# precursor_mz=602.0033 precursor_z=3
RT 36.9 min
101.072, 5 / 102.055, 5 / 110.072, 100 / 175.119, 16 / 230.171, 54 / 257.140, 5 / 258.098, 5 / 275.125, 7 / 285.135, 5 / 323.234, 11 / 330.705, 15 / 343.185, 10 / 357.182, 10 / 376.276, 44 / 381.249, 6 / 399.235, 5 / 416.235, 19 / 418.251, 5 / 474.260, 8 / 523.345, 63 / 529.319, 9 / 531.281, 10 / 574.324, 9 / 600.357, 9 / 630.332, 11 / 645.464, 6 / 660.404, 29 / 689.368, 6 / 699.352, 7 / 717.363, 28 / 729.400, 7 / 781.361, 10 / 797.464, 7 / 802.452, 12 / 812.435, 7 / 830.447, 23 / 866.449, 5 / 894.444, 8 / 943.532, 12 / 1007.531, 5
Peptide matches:
- [TMT6plex]-TSM[Oxidation]ESLIHHFK[TMT6plex]: firm, 99%
Chemical formula: C75[13C]8H132N18[15N]2O22S | Monoisotopic mass: 1802.9755 Da | Mass error: +7.0 ppm | Backbone bonds with an ion: 7 of 10 | Measured neutral mass: 1802.988 Da | Residues whose order the peaks leave open: T1-S2, M3-S5
Assigned peaks: 102.055 [E immonium], 110.072 [H immonium], 230.171 [cleaved tag], 257.140 [int HF-CO], 275.125 [int HH], 285.135 [int HF], 330.705 [y3^2], 376.276 [y1], 399.235 [y4^2], 418.251 [b2], 523.345 [y2], 630.332 [b4-CH4SO], 660.404 [y3], 717.363 [b5-CH4SO], 781.361 [b5], 797.464 [y4], 830.447 [b6-CH4SO], 866.449 [a6], 894.444 [b6], 943.532 [b7-CH4SO], 1007.531 [b7]

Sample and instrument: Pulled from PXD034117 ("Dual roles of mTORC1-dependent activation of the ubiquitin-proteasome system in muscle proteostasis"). The sample was taken from Mus musculus. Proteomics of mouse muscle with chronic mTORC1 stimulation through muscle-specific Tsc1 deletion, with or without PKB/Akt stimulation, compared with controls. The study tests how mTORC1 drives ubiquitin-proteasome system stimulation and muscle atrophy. Proteins were cut into peptides with trypsin. Instrument: Q Exactive HF.